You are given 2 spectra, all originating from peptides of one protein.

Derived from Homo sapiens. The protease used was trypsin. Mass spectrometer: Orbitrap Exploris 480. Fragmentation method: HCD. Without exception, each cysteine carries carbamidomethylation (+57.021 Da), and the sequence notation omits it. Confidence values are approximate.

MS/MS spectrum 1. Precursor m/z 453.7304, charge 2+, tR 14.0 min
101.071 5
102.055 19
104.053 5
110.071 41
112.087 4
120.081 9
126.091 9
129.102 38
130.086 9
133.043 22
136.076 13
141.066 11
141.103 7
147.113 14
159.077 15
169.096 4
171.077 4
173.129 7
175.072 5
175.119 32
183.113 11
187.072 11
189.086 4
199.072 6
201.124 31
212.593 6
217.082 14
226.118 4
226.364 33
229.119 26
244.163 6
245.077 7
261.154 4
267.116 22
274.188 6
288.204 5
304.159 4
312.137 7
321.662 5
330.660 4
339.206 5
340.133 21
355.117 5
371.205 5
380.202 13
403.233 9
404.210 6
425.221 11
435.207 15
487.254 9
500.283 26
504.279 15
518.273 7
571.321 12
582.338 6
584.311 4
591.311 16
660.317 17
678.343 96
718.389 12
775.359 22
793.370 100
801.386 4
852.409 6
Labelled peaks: y1 (175.119) | y2 (304.159) | y3 (403.233) | y4 (504.279) | y5 (591.311) | y6 (678.343) | y7 (793.370) | b2 (229.119) | y4-NH3 (487.254) | y7-H2O (775.359) | a2 (201.124) | immonium E (102.055) | immonium R-NH3 (112.087)
Candidates, best first: {"IDSSTVER": 0.99}

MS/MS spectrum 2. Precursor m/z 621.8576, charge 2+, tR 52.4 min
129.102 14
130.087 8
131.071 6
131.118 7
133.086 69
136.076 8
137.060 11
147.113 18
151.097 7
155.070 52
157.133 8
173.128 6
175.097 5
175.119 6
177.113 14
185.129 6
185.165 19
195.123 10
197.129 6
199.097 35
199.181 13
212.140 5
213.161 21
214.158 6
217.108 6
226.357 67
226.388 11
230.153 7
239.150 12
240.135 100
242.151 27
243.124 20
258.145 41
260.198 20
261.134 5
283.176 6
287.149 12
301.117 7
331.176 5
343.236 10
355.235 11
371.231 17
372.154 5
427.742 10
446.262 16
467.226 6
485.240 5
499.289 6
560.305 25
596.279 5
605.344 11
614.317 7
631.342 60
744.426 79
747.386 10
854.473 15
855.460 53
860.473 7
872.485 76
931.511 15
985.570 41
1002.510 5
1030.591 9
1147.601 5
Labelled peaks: y1 (147.113) | y2 (260.198) | y4 (446.262) | y5 (560.305) | y6 (631.342) | y7 (744.426) | y8 (872.485) | y9 (985.570) | b3 (258.145) | b4 (371.231) | b5 (499.289) | b9 (854.473) | y1-H2O (129.102) | y1-NH3 (130.087) | y6-NH3 (614.317) | y8-NH3 (855.460) | y8-H2O²⁺ (427.742) | b3-H2O (240.135) | a3 (230.153) | a4 (343.236) | int LA-CO (157.133) | int LA (185.129) | int IQ-CO (214.158) | int IQ (242.151) | int NGE (301.117) | int IIQ (355.235) | int ANGE (372.154)
Candidates, best first: {"GSIIQLANGELK": 0.99}

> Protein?
Ataxin-1 (ATXN1, P54253).

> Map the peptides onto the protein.
GSIIQLANGELK (577-588), IDSSTVER (610-617).

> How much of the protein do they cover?
20 of 815 residues, which is 2%.